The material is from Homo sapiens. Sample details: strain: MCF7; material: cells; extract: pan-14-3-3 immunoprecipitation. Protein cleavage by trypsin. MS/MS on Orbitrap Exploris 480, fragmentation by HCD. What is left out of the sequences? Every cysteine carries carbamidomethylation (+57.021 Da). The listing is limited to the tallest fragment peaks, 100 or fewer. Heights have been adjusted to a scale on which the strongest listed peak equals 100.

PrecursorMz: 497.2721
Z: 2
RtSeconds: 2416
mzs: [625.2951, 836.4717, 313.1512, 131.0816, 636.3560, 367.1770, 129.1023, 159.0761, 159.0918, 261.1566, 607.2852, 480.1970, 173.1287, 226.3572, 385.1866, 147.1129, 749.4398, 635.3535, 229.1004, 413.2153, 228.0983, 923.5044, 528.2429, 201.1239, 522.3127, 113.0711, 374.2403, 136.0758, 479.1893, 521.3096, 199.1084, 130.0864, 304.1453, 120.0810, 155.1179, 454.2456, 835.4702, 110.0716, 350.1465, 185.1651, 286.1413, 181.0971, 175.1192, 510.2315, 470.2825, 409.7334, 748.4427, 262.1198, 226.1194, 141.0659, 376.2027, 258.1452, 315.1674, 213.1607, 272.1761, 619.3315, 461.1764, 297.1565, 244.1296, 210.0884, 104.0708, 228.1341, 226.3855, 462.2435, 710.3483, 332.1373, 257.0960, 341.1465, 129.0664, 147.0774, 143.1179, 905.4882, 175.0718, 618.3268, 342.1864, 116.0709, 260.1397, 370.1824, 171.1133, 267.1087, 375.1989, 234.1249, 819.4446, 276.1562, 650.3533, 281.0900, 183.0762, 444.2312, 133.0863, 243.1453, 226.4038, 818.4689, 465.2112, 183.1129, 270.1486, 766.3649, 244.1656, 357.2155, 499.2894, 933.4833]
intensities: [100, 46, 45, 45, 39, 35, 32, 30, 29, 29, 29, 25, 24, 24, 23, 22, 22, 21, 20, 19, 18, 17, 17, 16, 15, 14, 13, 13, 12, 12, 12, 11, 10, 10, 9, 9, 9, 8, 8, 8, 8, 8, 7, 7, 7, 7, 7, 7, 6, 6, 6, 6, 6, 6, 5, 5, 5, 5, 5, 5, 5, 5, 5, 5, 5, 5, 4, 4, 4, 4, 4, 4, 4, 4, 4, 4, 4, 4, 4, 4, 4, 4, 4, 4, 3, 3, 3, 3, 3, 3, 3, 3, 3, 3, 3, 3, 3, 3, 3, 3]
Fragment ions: 147.11 is y1 | 261.16 is y2 | 374.24 is y3 | 521.31 is y4 | 635.35 is y5 | 748.44 is y6 | 835.47 is y7 | 159.08 is b2 | 129.10 is y1-H2O | 130.09 is y1-NH3 | 243.15 is y2-H2O | 244.13 is y2-NH3 | 357.22 is y3-NH3 | 618.33 is y5-NH3 | 141.07 is b2-H2O | 228.10 is b3-H2O | 131.08 is a2 | 297.16 is SLN-H2O internal | 315.17 is SLN internal | 120.08 is imm(F)
Top candidate: ASSLNFLNK
Confidence: secure
PTMs: none; Mass error: +0.6 ppm; Intensity explained: 25%; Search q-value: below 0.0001; Source protein: Kinesin light chain 2 (KLC2, Q9H0B6); Protein's organism: Homo sapiens; Measured neutral mass: 992.530 Da; Order taken from the database: A1-S2